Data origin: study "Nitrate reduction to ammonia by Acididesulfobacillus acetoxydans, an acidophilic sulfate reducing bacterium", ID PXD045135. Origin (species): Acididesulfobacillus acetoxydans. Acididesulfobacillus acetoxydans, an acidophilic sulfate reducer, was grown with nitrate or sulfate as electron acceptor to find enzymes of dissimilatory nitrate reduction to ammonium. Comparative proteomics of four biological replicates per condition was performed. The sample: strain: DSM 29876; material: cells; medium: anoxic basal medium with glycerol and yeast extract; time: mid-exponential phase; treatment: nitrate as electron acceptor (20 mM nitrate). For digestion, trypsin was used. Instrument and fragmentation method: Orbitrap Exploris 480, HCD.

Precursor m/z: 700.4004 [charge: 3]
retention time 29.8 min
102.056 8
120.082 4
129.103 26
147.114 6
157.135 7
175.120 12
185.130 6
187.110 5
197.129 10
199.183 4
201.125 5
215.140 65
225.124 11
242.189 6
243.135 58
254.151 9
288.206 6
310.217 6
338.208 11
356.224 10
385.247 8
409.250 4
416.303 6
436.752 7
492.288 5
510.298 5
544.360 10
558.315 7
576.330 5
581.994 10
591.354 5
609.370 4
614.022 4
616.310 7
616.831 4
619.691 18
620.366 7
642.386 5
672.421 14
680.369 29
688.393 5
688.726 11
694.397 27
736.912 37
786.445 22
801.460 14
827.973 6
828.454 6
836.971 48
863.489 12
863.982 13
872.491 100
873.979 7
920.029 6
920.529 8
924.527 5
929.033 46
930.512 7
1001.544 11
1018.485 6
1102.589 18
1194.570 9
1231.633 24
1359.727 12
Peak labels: a1 = 102.056, internal IA-CO = 157.135, y1 = 175.120, internal IA = 185.130, internal TV = 201.125, a2 = 215.140, b2-H2O = 225.124, internal LK = 242.189, b2 = 243.135, y2 = 288.206, b3-H2O = 338.208, b3 = 356.224, internal IATV = 385.247, b4-H2O = 409.250, y3 = 416.303, y7++ = 436.752, b5-H2O = 510.298, y4 = 544.360, y15+++ = 581.994, b6-H2O = 609.370, y16+++ = 619.691, y5 = 672.421, y11++ = 680.369, prec-H2O+++ = 694.397, y12++ = 736.912, y13++ = 786.445, y6 = 801.460, y14-H2O++ = 827.973, y14-NH3++ = 828.454, y14++ = 836.971, y15-H2O++ = 863.489, y15-NH3++ = 863.982, y7 = 872.491, y16-H2O++ = 920.029, y16-NH3++ = 920.529, y16++ = 929.033, y8 = 1001.544, y9 = 1102.589, y10 = 1231.633, y11 = 1359.727
Potential peptides: {"ELIATVLKETEAEQQKIR": "99%"}
Monoisotopic mass: 2098.1634 Da; Intensity explained: 81%; Cleavages seen: 16 of 17; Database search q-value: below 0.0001; Protein match: Flotillin, C-terminal domain protein (DEACI_0823, A0A8S0WWC2); Taxon: Acididesulfobacillus acetoxydans; Observed mass: 2098.179 Da; Residues whose order the peaks leave open: E1-L2